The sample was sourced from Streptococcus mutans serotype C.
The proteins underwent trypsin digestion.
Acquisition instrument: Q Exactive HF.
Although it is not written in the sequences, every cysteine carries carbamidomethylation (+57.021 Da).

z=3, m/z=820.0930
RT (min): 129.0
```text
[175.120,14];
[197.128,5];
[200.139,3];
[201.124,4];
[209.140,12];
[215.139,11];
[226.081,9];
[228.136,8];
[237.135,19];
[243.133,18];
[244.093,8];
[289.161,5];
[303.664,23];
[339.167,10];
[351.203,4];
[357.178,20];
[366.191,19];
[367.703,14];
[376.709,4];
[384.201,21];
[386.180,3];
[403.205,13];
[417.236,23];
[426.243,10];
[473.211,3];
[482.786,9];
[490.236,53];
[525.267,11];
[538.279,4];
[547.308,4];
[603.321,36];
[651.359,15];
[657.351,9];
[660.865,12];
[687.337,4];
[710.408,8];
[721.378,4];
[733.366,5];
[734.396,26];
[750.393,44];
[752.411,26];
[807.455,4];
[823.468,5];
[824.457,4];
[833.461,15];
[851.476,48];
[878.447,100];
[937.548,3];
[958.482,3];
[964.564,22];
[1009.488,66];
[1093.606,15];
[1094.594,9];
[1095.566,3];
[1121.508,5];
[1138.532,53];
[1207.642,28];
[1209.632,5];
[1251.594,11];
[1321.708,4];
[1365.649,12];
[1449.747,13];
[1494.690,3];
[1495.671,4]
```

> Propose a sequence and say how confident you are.
* HVFPGLTVLENLEMGAFLSNNR (confidence 0.99)

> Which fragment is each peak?
y1 at 175.120 | y2 at 289.161 | y3 at 403.205 | y4 at 490.236 | y5 at 603.321 | y6 at 750.393 | y8 at 878.447 | y9 at 1009.488 | y10 at 1138.532 | y11 at 1251.594 | y12 at 1365.649 | y13 at 1494.690 | b2 at 237.135 | b3 at 384.201 | b5 at 538.279 | b6 at 651.359 | b7 at 752.411 | b7++ at 376.709 | b8 at 851.476 | b8++ at 426.243 | b9 at 964.564 | b9++ at 482.786 | b10 at 1093.606 | b10++ at 547.308 | b11 at 1207.642 | b12++ at 660.865 | b13 at 1449.747 | y3-NH3 at 386.180 | y4-NH3 at 473.211 | y6-NH3 at 733.366 | y10-NH3 at 1121.508 | b3-H2O at 366.191 | b7-H2O at 734.396 | b7-H2O++ at 367.703 | b8-H2O at 833.461 | b8-H2O++ at 417.236 | a2 at 209.140 | int LT-H2O at 197.128 | int NL-CO at 200.139 | int TV at 201.124 | int LT at 215.139 | int EN-H2O at 226.081 | int NL at 228.136 | int LE at 243.133 | int EN at 244.093 | int LEN-H2O at 339.167 | int LEN at 357.178

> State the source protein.
ABC transporter ATP-binding protein (IGS65_000440, A0AAX1K2H8), residues 88 to 109.

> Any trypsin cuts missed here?
Zero.

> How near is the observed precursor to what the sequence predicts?
The mass error is +3.9 ppm, as the calculated m/z is 820.0898.